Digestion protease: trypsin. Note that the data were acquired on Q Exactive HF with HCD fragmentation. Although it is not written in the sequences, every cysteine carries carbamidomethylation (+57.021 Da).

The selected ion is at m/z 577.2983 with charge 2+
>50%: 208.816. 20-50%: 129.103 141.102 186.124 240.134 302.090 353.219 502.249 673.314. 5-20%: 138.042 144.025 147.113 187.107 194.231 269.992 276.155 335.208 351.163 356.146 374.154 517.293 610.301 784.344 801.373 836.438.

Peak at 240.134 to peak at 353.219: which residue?
Measured gap 113.085 versus residue mass 113.084: a match to leucine or isoleucine (L/I).

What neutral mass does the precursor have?
Computed: 1152.582 Da. Method: (m/z − 1.00728) × 2.

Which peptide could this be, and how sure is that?
[Gln->pyro-Glu]-QKIQGNPEEK 99%

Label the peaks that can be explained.
  147.113 y1
  276.155 y2
  502.249 y4
  673.314 y6
  801.373 y7
  240.134 b2
  353.219 b3
  129.103 y1-H2O
  784.344 y7-NH3
  335.208 b3-H2O
  356.146 int(PEE)

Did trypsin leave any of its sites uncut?
The count is 1, after K2.

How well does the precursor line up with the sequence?
Theory gives m/z 577.2960; the error is then +3.9 ppm.

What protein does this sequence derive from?
4-hydroxy-tetrahydrodipicolinate reductase (dapB, A0A3Q8CDB7, Liquorilactobacillus hordei), residues 177 to 186.

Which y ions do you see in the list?
y1, y2, y4, y6 and y7.